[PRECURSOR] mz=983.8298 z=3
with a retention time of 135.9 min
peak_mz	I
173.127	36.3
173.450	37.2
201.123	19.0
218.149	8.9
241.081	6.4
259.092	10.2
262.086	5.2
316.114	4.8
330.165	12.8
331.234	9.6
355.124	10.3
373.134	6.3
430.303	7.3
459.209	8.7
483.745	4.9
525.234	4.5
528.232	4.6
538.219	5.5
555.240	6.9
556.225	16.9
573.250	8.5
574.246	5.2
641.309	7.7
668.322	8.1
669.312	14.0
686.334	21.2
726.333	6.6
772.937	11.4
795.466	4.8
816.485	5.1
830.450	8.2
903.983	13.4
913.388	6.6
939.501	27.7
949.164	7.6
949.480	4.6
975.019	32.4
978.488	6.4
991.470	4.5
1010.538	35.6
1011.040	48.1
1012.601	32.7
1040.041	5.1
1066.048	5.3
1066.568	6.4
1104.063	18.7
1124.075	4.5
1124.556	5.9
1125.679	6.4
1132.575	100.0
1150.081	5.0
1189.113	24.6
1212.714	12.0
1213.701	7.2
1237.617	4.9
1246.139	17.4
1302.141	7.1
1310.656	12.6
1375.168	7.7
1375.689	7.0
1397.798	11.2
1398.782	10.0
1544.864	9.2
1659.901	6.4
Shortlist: unassigned

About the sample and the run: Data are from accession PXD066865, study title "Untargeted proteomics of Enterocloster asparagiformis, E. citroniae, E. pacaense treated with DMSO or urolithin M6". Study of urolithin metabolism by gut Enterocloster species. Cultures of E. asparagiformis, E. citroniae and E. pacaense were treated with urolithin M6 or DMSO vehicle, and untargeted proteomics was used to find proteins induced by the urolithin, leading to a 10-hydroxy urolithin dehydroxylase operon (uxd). Digest: trypsin. Instrument used: Orbitrap Fusion.